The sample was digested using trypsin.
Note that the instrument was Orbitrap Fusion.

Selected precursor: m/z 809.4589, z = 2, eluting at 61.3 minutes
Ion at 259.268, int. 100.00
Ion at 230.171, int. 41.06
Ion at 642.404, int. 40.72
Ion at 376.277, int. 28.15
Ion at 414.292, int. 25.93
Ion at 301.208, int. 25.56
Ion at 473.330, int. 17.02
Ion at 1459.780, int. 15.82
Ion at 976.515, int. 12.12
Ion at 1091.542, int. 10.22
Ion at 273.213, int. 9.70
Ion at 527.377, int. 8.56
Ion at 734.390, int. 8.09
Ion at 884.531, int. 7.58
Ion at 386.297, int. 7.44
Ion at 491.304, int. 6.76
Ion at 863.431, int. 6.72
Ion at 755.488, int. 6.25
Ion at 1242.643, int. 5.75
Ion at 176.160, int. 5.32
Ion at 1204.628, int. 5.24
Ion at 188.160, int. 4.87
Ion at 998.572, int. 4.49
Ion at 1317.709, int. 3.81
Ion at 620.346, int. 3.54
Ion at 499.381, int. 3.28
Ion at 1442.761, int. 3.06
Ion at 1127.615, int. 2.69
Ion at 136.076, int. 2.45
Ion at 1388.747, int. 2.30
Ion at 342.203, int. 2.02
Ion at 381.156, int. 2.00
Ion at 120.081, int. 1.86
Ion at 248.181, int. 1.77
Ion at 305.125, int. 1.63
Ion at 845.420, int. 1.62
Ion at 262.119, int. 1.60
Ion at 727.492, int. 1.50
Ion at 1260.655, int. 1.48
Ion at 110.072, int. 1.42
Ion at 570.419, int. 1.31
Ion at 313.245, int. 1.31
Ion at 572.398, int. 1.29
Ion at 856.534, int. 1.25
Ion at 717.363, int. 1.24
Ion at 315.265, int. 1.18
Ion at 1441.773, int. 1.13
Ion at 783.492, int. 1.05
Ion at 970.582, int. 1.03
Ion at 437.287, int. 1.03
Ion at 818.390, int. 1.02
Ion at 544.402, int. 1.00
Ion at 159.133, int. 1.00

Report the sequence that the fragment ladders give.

The precursor, m/z 809.4589 with charge state 2+, has neutral mass 1616.903 Da.

y series, C-terminal end first, starting from the mass of water plus a proton (19.018):
y1 376.277: +357.259 = K(+229.16)
y2 491.304: +115.027 = D
y3 620.346: +129.042 = E
y4 734.390: +114.044 = N
y5 863.431: +129.041 = E
y6 976.515: +113.084 = L/I
y7 1091.542: +115.027 = D
y8 1204.628: +113.086 = L/I
y9 1317.709: +113.081 = L/I
Remaining mass between the last y ion and MH+: 300.20 = A with the terminal +229.16

b series, read from the N-terminus, beginning at a proton (1.007):
b1 301.208: +300.201 = A with the terminal +229.16
b2 414.292: +113.084 = L/I
b3 527.377: +113.085 = L/I
b4 642.404: +115.027 = D
b5 755.488: +113.084 = L/I
b6 884.531: +129.043 = E
b7 998.572: +114.041 = N
b8 1127.615: +129.043 = E
b9 1242.643: +115.028 = D
Remainder from the last b ion to MH+ minus water: 357.26 = K(+229.16)

The match is (tmt)-ALIDIENEDK(tmt) (calculated mass 1616.903 Da). Caveat: nothing in these steps tells L from I.

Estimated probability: 99%
Explained peaks: whole tag at 230.17, a1 at 273.21, b1 at 301.21, LID internal at 342.20, y1 at 376.28, a2 at 386.30, b2 at 414.29, y2 at 491.30, a3 at 499.38, b3 at 527.38, y3 at 620.35, b4 at 642.40, y4-NH3 at 717.36, a5 at 727.49, y4 at 734.39, b5 at 755.49, y5-H2O at 845.42, a6 at 856.53, y5 at 863.43, b6 at 884.53, a7 at 970.58, y6 at 976.52, b7 at 998.57, y7 at 1091.54, b8 at 1127.62, y8 at 1204.63, b9 at 1242.64, y9 at 1317.71